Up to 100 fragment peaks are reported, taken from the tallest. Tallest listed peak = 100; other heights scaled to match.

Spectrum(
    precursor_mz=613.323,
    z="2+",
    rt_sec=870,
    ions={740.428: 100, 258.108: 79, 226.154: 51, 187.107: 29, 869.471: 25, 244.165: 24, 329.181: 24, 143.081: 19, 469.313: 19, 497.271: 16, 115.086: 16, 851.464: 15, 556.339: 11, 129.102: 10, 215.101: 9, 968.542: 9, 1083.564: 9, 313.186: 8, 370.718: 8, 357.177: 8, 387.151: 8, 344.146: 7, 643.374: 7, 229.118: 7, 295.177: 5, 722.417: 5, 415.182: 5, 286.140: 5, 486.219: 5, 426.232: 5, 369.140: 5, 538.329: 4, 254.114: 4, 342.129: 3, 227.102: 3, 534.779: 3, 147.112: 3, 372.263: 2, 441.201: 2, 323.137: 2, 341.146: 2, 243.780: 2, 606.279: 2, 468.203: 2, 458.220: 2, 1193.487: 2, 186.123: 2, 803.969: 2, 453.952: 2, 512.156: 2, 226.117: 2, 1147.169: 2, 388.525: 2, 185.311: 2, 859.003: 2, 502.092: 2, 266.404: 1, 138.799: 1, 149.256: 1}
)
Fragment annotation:
147.112,y1
244.165,y2
372.263,y3
469.313,y4
556.339,y5
643.374,y6
740.428,y7
370.718,y7^2
869.471,y8
968.542,y9
1083.564,y10
143.081,b2
258.108,b3
357.177,b4
486.219,b5
129.102,y1-H2O
226.154,y2-H2O
538.329,y5-H2O
313.186,y6-H2O^2
722.417,y7-H2O
851.464,y8-H2O
426.232,y8-H2O^2
468.203,b5-H2O
115.086,a2
329.181,a4
458.220,a5
187.107,int. DV-CO
215.101,int. DV
227.102,int. EP
229.118,int. VE
286.140,int. ADV
344.146,int. DVE
415.182,int. ADVE
497.271,int. PSSPK
Possible sequences:
1) AADVEPSSPKPK (confidence 99%)
Formula: C53H88N14O19
Theoretical neutral mass: 1224.6350 Da
Share of listed intensity explained: 89%
Cleavages seen: 10 of 11
Precursor neutral mass: 1224.631 Da
Residues the ladder does not order: none

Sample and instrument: Ions fragmented via HCD. The peptides are synthetic standards.